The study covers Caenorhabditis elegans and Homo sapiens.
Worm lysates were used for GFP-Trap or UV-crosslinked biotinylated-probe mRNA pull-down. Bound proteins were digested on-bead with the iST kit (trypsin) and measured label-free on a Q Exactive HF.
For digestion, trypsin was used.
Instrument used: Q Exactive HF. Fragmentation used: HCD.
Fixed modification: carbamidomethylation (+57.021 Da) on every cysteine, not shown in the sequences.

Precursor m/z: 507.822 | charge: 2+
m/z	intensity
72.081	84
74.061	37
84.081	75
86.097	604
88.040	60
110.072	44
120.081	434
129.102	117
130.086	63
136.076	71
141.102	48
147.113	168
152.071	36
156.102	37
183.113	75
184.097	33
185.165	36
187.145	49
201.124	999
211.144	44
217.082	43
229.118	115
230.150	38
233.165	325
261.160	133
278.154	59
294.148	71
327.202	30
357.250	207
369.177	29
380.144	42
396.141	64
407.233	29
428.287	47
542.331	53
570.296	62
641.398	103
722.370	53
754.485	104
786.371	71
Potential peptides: {"LFIVNAPLK": "99%"}
Mods: none; Calculated monoisotopic mass: 1013.6274 Da; Explained intensity: 54%; Bond coverage: 6 of 8; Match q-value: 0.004; From protein: BAAT/acyl-CoA thioester hydrolase protein (C31H5.6, B3WFZ3); Protein positions: 416-424; Observed mass: 1013.629 Da
Ions assigned:
| m/z | ion |
|---|---|
| 72.081 | V immonium |
| 84.081 | K-NH3 immonium |
| 86.097 | L/I immonium |
| 120.081 | F immonium |
| 129.102 | y1-H2O |
| 130.086 | y1-NH3 |
| 147.113 | y1 |
| 211.144 | internal-PL |
| 233.165 | a2 |
| 261.160 | b2 |
| 327.202 | internal-IVN |
| 357.250 | y3 |
| 428.287 | y4 |
| 542.331 | y5 |
| 641.398 | y6 |
| 754.485 | y7 |